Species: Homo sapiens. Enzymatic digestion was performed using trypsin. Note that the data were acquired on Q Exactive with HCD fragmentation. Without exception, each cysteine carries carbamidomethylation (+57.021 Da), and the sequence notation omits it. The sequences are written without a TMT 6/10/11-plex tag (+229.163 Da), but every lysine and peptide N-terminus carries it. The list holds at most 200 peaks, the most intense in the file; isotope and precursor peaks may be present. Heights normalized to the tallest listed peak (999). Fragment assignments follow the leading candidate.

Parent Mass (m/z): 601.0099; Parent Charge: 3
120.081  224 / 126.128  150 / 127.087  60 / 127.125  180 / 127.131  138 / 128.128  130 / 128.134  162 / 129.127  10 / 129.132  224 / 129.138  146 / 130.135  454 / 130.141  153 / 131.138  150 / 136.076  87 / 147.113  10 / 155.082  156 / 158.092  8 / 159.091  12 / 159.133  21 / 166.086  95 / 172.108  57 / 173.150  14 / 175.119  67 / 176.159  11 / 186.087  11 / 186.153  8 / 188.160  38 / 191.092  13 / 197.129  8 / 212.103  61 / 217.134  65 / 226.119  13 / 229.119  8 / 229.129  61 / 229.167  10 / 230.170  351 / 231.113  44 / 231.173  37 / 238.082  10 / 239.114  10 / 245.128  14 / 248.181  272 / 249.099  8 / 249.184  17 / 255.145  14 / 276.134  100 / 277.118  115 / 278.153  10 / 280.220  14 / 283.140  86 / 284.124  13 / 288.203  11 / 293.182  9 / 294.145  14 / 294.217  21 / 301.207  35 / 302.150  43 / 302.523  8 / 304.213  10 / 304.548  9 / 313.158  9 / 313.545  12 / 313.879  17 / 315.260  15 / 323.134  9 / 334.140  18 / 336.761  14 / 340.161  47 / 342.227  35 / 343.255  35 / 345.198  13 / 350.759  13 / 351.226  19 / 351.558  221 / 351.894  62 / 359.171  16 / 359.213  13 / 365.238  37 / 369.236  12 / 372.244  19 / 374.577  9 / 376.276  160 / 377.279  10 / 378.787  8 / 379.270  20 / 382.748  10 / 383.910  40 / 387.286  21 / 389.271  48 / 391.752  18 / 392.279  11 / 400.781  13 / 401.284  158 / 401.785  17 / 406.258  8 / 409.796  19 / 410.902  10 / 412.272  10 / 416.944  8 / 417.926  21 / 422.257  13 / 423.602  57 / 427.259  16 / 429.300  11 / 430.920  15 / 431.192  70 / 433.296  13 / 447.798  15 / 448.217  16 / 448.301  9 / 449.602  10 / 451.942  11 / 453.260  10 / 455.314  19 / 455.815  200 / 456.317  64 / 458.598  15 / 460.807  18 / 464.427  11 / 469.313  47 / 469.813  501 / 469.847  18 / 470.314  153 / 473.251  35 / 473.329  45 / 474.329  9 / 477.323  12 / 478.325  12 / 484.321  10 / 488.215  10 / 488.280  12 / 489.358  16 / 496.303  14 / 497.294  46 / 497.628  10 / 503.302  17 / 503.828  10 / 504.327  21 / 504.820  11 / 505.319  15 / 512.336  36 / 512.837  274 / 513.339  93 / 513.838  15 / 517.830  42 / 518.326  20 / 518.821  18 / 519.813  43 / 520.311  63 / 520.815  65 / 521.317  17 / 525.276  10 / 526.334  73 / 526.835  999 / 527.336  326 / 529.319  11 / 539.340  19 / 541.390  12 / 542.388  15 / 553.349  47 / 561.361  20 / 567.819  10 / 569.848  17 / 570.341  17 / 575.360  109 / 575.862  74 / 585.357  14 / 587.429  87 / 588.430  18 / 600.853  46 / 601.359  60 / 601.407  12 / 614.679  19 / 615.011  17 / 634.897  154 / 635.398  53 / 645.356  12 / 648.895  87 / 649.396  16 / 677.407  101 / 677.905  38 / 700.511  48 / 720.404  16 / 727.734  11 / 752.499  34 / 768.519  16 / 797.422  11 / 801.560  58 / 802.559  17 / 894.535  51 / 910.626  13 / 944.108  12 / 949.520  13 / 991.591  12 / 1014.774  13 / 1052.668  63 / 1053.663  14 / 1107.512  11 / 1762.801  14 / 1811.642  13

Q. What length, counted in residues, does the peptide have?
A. The peptide is 12 residues long.

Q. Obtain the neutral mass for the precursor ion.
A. From (m/z − 1.00728) × 3 we get 1800.008 Da.

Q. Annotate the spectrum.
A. 166.086: y1 +F; 294.145: y2 +Q; 448.217: y4 +PG; 587.429: b1 +K; 294.217: b1++; 700.511: b2 +I; 350.759: b2++; 801.560: b3 +T; 401.284: b3++; 469.813: b4++ +H; 1052.668: b5 +N; 526.835: b5++; 575.360: b6++ +P; 648.895: b7++ +F; 677.407: b8++ +G; 276.134: y2-H2O; 277.118: y2-NH3; 334.140: y3-NH3; 431.192: y4-NH3; 488.215: y5-NH3; 392.279: b3-H2O++; 460.807: b4-H2O++; 517.830: b5-H2O++; 127.087: internal GP-CO; 155.082: internal GP; 158.092: internal GQ-CO; 186.087: internal GQ; 212.103: internal NP; 217.134: internal PF-CO; 239.114: internal TH; 245.128: internal PF; 283.140: internal PGQ; 302.150: internal PFG; 340.161: internal GPGQ; 359.171: internal NPF; 120.081: imm. F; 230.170: cleaved tag; 126.128: tag reporter; 127.125: tag reporter; 127.131: tag reporter; 128.128: tag reporter; 128.134: tag reporter; 129.127: tag reporter; 129.132: tag reporter; 129.138: tag reporter; 130.135: tag reporter; 130.141: tag reporter; 131.138: tag reporter; 231.173: cleaved tag 13C; 401.785: b3++ 13C; 470.314: b4++ 13C; 527.336: b5++ 13C; 575.862: b6++ 13C; 588.430: b1 13C; 649.396: b7++ 13C; 677.905: b8++ 13C; 802.559: b3 13C; 1053.663: b5 13C

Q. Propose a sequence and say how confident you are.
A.
- KITHNPFGPGQF (prob. 99%)